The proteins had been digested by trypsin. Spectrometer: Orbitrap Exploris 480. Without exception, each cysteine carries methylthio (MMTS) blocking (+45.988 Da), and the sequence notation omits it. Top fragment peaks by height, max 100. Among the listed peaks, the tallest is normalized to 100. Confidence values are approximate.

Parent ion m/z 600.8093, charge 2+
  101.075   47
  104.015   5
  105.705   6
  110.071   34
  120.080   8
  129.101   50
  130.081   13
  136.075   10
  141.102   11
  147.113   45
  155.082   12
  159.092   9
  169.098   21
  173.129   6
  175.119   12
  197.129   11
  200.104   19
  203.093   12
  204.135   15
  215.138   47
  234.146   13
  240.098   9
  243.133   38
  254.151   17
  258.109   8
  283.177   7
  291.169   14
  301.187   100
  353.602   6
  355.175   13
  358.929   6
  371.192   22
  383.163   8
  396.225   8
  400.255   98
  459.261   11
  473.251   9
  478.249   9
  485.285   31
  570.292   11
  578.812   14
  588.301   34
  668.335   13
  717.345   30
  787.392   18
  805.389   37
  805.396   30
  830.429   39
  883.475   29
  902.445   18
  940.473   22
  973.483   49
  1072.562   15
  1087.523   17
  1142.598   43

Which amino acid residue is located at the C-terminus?
K (lysine).

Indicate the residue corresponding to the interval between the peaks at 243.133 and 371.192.
Observed difference: 128.059. Matching residue: glutamine (Q). Residue mass: 128.059.

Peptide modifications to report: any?
Modifications to report: none.

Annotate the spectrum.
{"y1+": 147.113, "y2+": 204.135, "y3+": 301.187, "y5+": 459.261, "y6+": 588.301, "y7+": 717.345, "y8+": 830.429, "y10+": 1087.523, "b2+": 243.133, "b3+": 371.192, "y1-H2O+": 129.101, "y3-H2O+": 283.177, "y6-H2O+": 570.292, "y9-H2O+": 940.473, "a2+": 215.138}

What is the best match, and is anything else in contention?
IEQLEEGTPGK, probability 99%